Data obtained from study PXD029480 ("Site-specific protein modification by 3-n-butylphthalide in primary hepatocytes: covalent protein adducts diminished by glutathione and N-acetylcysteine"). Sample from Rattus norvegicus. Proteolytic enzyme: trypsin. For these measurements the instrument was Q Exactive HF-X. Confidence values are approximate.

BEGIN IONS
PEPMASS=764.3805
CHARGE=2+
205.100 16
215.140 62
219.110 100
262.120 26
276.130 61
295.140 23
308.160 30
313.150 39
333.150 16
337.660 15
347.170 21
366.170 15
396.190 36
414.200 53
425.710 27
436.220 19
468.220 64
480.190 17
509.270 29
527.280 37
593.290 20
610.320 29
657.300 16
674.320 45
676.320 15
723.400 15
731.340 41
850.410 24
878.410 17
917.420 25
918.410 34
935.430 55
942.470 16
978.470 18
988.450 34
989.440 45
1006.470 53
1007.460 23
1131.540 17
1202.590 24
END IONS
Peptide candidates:
1. TLPTNTLM(ox)GFGAFAA (0.85)
Modifications: oxidation on M8 | Explained intensity: 37% | Bond coverage: 4 of 14 | Species: Rattus norvegicus | Neutral mass: 1526.746 Da | Stretches of unproven order: T1-L2, P3-N5, T6-F10, G11-A12, F13-A15
Annotated peaks: 215.14 (b2); 262.12 (int(GFG)); 295.14 (int(PTN-H2O)); 308.16 (y3); 313.15 (int(PTN)); 347.17 (int(GAFA)); 414.20 (int(PTNT)); 436.22 (y5); 509.27 (b5-H2O); 527.28 (b5); 610.32 (b6-H2O); 674.32 (int(PTNTLM(ox))); 723.40 (b7-H2O); 1131.54 (b11-H2O); 1202.59 (b12-H2O)